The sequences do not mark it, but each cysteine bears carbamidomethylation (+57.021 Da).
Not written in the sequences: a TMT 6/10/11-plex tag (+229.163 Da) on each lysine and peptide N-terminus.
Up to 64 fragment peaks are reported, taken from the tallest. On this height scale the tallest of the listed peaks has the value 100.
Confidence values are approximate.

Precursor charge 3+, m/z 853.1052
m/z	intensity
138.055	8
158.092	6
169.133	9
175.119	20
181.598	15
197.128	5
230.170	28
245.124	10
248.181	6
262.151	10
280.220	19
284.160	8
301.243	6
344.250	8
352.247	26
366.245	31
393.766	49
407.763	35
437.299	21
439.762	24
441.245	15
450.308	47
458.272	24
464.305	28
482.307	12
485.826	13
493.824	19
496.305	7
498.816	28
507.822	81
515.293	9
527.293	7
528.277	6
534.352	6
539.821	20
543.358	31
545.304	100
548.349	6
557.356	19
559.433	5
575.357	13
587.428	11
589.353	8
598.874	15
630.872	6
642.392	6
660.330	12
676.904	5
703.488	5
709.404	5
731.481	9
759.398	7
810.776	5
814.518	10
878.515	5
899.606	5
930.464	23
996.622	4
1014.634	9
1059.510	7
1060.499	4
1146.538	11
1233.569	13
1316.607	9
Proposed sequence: KGSM[Oxidation]ISVM[Oxidation]SSEGNVDSPVSR (99%)
Formula: C99[13C]8H183N27[15N]2O38S2 | Calculated monoisotopic mass: 2556.2929 Da | Mass error: +0.3 ppm | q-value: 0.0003 | From protein: Neurofibromin (Nf1, P97526) | Position in protein: 876-895 | Species: Rattus norvegicus
Peak annotations:
y1 +R	175.119
y2 +S	262.151
y4 +PV	458.272
y5 +S	545.304
y6 +D	660.330
y7 +V	759.398
y9 +GN	930.464
y10 +E	1059.510
y11 +S	1146.538
y12 +S	1233.569
b1 +K	587.428
b3 +GS	731.481
b3(2+)	366.245
b4 +M[Oxidation]	878.515
b4(2+)	439.762
b5(2+) +I	496.305
b6(2+) +S	539.821
b7(2+) +V	589.353
y1-NH3	158.092
y2-NH3	245.124
y4-NH3	441.245
y5-H2O	527.293
y5-NH3	528.277
y13-CH4SO	1316.607
b4-CH4SO	814.518
b6-CH4SO	1014.634
a1	559.433
a3	703.488
int SPV	284.160
cleaved tag	230.170

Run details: The analysed material came from Rattus norvegicus. Sample conditions: material: whole brain. The peptides come from proteins digested with trypsin. Instrument: Orbitrap Fusion; fragmentation: HCD.